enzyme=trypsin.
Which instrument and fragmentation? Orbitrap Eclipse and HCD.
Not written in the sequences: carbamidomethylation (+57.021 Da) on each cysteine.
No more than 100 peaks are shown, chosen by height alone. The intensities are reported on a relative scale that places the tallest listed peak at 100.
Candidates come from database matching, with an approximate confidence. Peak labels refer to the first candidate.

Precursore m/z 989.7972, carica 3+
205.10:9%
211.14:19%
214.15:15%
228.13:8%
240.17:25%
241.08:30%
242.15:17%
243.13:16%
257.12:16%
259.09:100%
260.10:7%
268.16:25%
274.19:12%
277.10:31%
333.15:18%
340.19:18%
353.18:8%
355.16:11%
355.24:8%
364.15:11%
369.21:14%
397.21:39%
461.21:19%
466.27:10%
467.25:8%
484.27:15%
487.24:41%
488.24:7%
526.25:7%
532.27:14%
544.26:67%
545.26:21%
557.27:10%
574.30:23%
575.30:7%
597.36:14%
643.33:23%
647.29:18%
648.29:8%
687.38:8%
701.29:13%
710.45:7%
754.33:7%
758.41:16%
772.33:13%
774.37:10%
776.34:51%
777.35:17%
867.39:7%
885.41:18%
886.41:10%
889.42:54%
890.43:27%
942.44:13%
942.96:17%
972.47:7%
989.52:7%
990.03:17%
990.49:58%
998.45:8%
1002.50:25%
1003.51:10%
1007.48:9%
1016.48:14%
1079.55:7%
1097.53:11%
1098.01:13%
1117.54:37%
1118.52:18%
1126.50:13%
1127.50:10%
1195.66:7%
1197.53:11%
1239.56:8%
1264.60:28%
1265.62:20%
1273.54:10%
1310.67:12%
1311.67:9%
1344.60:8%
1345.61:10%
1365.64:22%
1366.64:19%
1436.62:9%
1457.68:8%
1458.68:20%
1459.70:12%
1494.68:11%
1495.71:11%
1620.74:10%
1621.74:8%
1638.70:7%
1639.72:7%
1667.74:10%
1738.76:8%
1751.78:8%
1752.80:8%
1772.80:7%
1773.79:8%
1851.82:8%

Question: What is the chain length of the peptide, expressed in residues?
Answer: The peptide is 26 residues long.

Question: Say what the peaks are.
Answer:
277.10: y2
487.24: y4
544.26: y5
643.33: y6
774.37: y7
1197.53: y21++
205.10: b2
333.15: b3
461.21: b4
574.30: b5
687.38: b6
758.41: b7
1345.61: b12
1458.68: b13
942.44: b17++
1097.53: b19++
259.09: y2-H2O
526.25: y5-H2O
557.27: b5-NH3
1667.74: b15-NH3
1007.48: b18-NH3++
242.15: int(LAG)
268.16: int(GPI)
340.19: int(LPE)
355.16: int(PEQ)
397.21: int(GPIE)
260.10: y2-H2O M+1
488.24: y4 M+1
545.26: y5 M+1
575.30: b5 M+1

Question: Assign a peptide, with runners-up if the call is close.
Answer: GFQQILAGDYDHLPEQAFYMVGPIEE
Match confidence: 99%

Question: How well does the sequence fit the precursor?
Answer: The expected m/z is 989.8005, making the error -3.3 ppm.